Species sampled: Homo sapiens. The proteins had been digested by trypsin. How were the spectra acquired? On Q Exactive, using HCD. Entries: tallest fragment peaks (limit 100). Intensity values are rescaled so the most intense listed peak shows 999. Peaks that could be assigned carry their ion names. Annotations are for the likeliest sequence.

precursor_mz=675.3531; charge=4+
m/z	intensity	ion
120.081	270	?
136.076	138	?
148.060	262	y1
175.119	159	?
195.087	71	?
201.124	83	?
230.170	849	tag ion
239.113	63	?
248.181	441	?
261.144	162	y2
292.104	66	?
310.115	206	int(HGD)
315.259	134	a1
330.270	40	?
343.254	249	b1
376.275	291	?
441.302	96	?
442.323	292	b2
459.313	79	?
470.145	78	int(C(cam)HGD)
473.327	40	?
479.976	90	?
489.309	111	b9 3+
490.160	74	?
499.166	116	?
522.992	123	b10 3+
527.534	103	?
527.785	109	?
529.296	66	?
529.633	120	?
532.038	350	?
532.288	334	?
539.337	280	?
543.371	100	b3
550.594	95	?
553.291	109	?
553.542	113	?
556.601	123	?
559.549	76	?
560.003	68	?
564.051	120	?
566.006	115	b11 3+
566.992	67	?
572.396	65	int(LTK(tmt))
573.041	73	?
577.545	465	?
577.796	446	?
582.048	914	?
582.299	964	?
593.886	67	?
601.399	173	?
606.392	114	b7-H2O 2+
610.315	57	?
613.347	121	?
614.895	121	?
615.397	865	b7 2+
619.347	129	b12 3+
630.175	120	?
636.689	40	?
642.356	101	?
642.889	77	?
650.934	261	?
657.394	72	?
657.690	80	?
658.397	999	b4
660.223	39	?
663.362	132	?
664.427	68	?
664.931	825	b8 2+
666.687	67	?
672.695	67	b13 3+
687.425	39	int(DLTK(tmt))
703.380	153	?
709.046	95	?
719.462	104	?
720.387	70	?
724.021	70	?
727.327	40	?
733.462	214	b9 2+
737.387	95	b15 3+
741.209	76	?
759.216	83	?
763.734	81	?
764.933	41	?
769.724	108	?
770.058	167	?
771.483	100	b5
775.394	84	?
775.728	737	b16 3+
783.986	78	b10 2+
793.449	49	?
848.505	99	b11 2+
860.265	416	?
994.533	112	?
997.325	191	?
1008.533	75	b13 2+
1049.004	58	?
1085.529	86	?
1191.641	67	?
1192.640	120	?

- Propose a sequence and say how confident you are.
  1. (tmt)-LVTDLTK(tmt)VHTEC(cam)C(cam)HGDLLE - secure, 99%

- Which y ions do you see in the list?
  y1 and y2.

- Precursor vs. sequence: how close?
  The error is -1.4 ppm relative to the theoretical m/z of 675.3541.

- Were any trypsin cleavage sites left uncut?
  It contains 1, located after K7.